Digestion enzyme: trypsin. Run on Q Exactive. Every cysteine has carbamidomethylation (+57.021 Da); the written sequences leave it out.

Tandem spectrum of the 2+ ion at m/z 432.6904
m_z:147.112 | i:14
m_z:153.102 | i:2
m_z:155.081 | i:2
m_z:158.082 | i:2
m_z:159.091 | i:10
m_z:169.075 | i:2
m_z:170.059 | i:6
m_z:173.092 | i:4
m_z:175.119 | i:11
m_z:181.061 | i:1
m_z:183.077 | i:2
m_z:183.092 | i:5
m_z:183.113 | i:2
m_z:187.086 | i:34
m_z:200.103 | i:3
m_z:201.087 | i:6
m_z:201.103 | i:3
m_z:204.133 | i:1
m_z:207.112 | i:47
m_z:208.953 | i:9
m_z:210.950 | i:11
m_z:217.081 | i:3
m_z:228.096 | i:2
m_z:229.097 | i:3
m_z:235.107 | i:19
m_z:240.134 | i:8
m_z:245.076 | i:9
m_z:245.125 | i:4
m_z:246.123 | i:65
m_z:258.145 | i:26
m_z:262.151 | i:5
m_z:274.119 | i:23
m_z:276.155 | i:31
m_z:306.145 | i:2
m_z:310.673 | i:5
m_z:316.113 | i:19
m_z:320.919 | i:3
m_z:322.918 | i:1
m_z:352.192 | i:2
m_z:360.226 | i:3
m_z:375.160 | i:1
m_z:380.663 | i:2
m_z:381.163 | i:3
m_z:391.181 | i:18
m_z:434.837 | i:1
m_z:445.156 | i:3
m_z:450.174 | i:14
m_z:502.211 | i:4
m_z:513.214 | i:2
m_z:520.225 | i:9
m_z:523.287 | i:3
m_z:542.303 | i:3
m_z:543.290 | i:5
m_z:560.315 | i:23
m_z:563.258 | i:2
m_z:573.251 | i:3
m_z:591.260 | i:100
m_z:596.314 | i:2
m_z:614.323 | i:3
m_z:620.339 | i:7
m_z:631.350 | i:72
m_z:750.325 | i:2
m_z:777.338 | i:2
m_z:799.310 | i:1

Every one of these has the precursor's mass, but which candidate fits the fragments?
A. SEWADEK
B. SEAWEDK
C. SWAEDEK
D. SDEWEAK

(C)

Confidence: 0.99
Explained peaks: 147.11 (y1) | 159.09 (immonium W) | 173.09 (internal AE-CO) | 183.08 (internal AE-H2O) | 201.09 (internal AE) | 217.08 (internal ED-CO) | 245.08 (internal ED) | 246.12 (a2) | 258.15 (y2-H2O) | 274.12 (b2) | 276.16 (y2) | 316.11 (internal AED) | 380.66 (y6-NH3²⁺) | 391.18 (y3) | 445.16 (internal AEDE) | 502.21 (y4-H2O) | 520.23 (y4) | 573.25 (y5-H2O) | 591.26 (y5) | 777.34 (y6)